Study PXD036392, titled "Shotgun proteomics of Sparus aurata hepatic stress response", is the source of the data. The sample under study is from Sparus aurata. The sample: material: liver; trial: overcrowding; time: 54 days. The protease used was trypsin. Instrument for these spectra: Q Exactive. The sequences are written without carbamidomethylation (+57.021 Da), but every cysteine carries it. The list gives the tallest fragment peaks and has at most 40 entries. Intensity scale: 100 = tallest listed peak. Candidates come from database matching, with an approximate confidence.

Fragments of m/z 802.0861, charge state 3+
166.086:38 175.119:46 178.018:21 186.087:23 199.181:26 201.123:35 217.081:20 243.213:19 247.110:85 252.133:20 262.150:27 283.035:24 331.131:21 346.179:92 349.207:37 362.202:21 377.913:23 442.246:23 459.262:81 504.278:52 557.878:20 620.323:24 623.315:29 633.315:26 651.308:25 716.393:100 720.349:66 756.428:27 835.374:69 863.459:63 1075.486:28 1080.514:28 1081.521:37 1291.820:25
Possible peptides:
* VM[Oxidation]VIPSLSEAEAANLFPNGVTTK (highly likely)
Mods: oxidation on M2
Formula: C106H174N26O35S
Monoisotopic mass: 2403.2356 Da
Explained intensity: 37%
Species: Sparus aurata
Measured neutral mass: 2403.236 Da
Order not shown by the fragments: V1-M2, P5-L7, S8-L15, P17-V20, T21-K23
Fragment matches:
349.207	y3+
716.393	y7+
863.459	y8+
247.110	b2+
346.179	b3+
459.262	b4+
756.428	b7+